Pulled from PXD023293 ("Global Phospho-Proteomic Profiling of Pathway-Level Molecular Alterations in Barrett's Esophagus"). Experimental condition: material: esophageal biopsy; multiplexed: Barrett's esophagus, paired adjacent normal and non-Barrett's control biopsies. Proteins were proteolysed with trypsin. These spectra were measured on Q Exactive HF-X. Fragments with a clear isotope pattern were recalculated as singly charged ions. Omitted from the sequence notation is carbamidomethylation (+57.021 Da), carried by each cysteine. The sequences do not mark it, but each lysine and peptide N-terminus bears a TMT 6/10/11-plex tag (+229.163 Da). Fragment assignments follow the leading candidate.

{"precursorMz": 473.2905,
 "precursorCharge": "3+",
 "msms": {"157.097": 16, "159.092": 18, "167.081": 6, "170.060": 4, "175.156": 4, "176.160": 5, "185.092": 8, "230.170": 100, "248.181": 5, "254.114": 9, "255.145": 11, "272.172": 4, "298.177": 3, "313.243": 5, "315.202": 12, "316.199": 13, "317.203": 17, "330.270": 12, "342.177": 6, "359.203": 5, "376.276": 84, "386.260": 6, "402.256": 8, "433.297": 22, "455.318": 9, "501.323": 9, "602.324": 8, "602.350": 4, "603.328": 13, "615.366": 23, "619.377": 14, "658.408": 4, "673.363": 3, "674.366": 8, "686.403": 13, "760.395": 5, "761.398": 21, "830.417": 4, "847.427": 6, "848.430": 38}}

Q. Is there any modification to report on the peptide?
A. No.

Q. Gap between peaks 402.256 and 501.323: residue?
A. Measured gap 99.067 versus residue mass 99.068: a match to valine (V).

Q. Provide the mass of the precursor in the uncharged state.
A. Evaluating 3 × (m/z − 1.00728) gives 1416.850 Da.

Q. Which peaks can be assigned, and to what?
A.
376.28 y1 +K
433.30 y2 +G
619.38 y3 +W
402.26 b2 +TA
501.32 b3 +V
615.37 b4 +N
686.40 b5 +A
602.35 y3-17
658.41 a5
159.09 imm W
230.17 intact tag

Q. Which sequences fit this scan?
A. TAVNALWGK
Confidence: 0.99

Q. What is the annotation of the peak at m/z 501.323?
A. That's b3 at m/z 501.323, in other words the first 3 residues (TAV), charge 1+.